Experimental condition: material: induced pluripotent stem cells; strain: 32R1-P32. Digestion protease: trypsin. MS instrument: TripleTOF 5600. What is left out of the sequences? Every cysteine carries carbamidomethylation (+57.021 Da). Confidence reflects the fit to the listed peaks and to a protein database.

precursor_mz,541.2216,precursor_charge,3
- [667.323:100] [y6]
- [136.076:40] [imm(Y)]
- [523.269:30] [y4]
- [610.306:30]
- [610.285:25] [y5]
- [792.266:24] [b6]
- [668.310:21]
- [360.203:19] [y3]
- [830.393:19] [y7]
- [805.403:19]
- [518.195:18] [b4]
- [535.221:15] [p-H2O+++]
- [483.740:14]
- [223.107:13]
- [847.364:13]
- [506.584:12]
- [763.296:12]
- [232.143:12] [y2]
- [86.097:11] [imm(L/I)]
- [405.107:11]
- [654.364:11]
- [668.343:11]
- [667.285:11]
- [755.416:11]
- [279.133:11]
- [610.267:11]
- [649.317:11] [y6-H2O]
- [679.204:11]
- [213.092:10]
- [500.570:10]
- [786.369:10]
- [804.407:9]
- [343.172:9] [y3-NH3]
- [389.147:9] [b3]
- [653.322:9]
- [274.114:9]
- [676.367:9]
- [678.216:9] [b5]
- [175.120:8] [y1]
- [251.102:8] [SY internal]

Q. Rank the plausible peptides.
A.
1) ICDECNYGSYQGR - fairly high, 90%

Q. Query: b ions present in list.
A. b3, b4, b5 and b6.